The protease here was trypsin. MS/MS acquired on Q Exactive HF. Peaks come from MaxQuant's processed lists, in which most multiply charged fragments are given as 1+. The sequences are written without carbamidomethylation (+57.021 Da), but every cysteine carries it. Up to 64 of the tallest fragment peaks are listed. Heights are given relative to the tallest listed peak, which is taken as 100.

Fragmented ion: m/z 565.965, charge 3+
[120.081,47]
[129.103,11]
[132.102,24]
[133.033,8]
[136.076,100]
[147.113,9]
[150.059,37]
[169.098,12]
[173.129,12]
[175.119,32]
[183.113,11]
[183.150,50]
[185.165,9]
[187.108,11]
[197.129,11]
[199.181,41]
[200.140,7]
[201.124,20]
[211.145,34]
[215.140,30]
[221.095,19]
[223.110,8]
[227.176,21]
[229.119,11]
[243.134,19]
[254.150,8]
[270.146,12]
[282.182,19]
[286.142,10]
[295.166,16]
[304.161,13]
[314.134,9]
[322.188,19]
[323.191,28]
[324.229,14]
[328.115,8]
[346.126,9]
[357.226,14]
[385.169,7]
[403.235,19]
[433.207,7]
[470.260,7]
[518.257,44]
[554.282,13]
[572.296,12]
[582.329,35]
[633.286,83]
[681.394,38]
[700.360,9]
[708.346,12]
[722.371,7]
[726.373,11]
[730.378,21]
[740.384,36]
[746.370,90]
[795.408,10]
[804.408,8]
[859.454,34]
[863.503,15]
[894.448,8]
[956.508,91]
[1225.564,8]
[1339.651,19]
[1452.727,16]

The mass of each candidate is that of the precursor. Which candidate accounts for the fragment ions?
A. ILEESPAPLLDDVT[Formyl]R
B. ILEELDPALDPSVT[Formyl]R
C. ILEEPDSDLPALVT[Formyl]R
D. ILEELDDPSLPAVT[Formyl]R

Pick A, ILEESPAPLLDDVT[Formyl]R. Matching b and y ions: 11 for A, 4 for B, 4 for C and 4 for D.

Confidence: good, 90%
Peak annotations: 175.119 [y1], 199.181 [a2], 227.176 [b2], 282.182 [APL internal], 304.161 [y2], 314.134 [ESP internal], 324.229 [PLL internal], 328.115 [EES-H2O internal], 346.126 [EES internal], 403.235 [y3], 518.257 [y4], 554.282 [b5-H2O], 572.296 [b5], 633.286 [y5], 722.371 [b7-H2O], 740.384 [b7], 746.370 [y6], 859.454 [y7], 956.508 [y8]